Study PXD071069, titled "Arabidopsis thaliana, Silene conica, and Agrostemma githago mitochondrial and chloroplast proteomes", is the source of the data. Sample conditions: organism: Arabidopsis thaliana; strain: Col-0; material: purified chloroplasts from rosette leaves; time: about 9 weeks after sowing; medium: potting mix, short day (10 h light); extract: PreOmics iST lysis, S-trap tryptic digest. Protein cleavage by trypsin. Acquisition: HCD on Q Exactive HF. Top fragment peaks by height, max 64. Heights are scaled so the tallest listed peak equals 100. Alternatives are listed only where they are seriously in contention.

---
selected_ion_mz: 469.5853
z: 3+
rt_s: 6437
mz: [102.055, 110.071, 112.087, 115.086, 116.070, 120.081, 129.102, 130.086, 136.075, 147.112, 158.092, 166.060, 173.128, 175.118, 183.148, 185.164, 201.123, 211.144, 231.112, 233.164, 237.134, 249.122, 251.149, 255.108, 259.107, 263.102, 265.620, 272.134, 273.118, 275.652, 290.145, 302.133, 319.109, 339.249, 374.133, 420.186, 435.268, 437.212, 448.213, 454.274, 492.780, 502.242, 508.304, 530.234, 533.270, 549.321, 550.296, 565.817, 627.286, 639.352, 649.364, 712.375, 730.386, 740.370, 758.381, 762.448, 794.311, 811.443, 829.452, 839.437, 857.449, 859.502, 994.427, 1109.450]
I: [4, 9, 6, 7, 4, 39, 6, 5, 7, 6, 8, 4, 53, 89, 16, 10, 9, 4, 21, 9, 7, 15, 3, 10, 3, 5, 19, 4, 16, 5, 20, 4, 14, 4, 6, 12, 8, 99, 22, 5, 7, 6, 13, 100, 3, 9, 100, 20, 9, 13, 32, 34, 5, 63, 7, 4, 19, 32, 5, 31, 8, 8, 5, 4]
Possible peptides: {"EFDRPLVIFDR": 0.99}
Modified residues: none; Precursor mass error: -0.9 ppm; Share of listed intensity explained: 70%; Cleavages seen: 10 of 10; Observed mass: 1405.734 Da
What each peak is: 102.055 is a1+ | 112.087 is imm R-NH3 | 120.081 is imm F | 158.092 is y1-NH3+ | 175.118 is y1+ | 183.148 is int. PL-CO | 211.144 is int. PL | 249.122 is a2+ | 259.107 is b2-H2O+ | 263.102 is int. FD | 265.620 is b4-H2O++ | 272.134 is y2-H2O+ | 273.118 is y2-NH3+ | 275.652 is y4++ | 290.145 is y2+ | 374.133 is b3-H2O+ | 420.186 is y3-NH3+ | 437.212 is y3+ | 508.304 is y8++ | 530.234 is b4-H2O+ | 533.270 is y4-NH3+ | 550.296 is y4+ | 565.817 is y9++ | 627.286 is b5-H2O+ | 639.352 is y10++ | 649.364 is y5+ | 730.386 is a6+ | 740.370 is b6-H2O+ | 758.381 is b6+ | 762.448 is y6+ | 829.452 is a7+ | 839.437 is b7-H2O+ | 857.449 is b7+ | 859.502 is y7+